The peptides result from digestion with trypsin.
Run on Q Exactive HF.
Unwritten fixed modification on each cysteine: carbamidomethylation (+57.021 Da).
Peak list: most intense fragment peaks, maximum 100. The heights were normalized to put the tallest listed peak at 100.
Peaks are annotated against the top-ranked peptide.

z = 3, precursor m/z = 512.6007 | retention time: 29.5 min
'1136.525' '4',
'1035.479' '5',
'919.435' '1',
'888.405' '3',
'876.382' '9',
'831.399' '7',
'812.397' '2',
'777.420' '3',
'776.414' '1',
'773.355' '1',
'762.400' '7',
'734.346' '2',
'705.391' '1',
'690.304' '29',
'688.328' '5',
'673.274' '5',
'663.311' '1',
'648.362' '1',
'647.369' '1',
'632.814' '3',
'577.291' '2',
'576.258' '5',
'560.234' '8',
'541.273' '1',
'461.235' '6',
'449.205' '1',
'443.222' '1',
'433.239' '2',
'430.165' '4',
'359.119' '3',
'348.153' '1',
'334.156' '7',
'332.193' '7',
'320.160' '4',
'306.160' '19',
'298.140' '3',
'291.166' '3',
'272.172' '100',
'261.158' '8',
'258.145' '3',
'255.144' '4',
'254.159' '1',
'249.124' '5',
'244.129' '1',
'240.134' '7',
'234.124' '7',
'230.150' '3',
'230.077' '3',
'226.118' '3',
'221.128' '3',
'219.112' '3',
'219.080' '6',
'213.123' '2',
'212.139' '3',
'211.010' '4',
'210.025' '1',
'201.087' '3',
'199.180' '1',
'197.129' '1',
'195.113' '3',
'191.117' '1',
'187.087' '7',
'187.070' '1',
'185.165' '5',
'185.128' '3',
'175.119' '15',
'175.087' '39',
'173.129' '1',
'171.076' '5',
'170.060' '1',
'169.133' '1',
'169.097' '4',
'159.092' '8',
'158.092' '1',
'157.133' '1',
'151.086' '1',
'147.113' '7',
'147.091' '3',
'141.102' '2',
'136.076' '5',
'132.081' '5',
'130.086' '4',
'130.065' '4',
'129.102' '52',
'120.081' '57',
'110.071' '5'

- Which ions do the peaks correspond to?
  m/z 272.172: y2
m/z 120.081: imm F
m/z 175.119: y1
m/z 560.234: int PAEFD
m/z 831.399: y7
m/z 320.160: int TFA
m/z 255.144: y2-NH3
m/z 632.814: b11++
m/z 298.140: int PAE
m/z 212.139: b2-H2O
m/z 230.150: b2
m/z 213.123: b2-NH3
m/z 734.346: y6
m/z 348.153: int FAE
m/z 663.311: y5
m/z 449.205: int TFAE
m/z 254.159: y2-H2O
m/z 158.092: y1-NH3
m/z 705.391: b6

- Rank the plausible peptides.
  * KTFAEKPAEFDPR (99%)

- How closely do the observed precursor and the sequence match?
  The m/z should be 512.5999 in theory, so the error is +1.5 ppm.

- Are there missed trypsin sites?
  The number of missed sites is 1: after K1.

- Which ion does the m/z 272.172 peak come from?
  The peak at m/z 272.172 comes from y2, that is, the last 2 residues (PR), charge 1+.

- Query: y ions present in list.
  y1, y2, y5, y6 and y7.